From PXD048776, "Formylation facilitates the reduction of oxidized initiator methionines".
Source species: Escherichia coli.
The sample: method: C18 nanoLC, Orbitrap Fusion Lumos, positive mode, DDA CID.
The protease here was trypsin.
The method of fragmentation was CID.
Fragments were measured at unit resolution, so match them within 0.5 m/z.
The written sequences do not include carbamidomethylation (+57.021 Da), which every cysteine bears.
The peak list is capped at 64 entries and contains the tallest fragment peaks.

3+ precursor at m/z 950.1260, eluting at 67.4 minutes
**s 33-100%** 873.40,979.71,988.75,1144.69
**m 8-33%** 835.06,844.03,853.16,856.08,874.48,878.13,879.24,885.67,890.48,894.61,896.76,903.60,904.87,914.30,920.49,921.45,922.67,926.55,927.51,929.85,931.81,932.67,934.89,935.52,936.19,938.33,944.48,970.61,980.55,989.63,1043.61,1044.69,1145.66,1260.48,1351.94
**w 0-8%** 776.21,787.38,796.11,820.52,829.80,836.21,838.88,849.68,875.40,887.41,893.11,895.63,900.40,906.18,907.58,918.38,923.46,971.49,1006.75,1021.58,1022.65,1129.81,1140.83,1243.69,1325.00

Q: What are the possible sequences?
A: SIENFDAM(+15.99)GIHTGDSITVAPAQTLTDK
Chance of being right: 99%

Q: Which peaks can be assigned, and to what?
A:
873.40 y8
944.48 y9
1043.61 y10
1144.69 y11
878.13 y17++
934.89 y18++
1129.81 y22++
1260.48 y24++
853.16 b16++
903.60 b17++
988.75 b19++
1243.69 b24++
1351.94 b26++
844.03 b16-H2O++
979.71 b19-H2O++
874.48 y8 13C
1044.69 y10 13C
1145.66 y11 13C

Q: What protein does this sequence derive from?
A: Carbamoyl phosphate synthase large chain (carB, P63737), residues 233 to 259.